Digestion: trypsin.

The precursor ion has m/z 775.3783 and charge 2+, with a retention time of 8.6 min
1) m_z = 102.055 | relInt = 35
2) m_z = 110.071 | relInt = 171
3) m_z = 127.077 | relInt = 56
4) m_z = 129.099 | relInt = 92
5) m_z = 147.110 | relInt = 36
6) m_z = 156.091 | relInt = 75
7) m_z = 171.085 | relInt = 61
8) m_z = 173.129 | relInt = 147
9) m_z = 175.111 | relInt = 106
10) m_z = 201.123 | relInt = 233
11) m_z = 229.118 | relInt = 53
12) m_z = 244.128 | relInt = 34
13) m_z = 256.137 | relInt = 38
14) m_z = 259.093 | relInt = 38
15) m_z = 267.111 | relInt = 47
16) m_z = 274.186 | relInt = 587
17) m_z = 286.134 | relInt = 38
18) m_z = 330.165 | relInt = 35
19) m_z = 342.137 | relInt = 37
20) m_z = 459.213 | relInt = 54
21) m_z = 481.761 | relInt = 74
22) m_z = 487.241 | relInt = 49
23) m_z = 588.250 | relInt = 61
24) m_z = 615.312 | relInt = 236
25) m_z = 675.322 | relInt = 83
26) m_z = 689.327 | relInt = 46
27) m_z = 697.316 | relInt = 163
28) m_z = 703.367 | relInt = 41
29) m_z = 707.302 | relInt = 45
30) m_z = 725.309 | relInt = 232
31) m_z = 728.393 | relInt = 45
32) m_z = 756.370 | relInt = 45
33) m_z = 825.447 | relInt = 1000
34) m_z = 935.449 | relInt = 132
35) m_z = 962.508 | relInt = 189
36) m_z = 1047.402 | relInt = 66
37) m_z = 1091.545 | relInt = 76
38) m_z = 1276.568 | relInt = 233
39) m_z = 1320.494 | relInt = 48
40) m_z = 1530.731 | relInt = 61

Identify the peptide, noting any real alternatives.
TVEEEHPIPEDVR
Estimated probability: 99%

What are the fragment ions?
m/z 102.055: immonium E
m/z 110.071: immonium H
m/z 173.129: a2
m/z 201.123: b2
m/z 229.118: int VE
m/z 259.093: int EE
m/z 267.111: int EH
m/z 274.186: y2
m/z 330.165: b3
m/z 459.213: b4
m/z 481.761: y8^2
m/z 588.250: b5
m/z 615.312: y5
m/z 675.322: y11^2
m/z 697.316: a6
m/z 707.302: b6-18
m/z 725.309: b6
m/z 728.393: y6
m/z 825.447: y7
m/z 935.449: b8
m/z 962.508: y8
m/z 1091.545: y9
m/z 1276.568: b11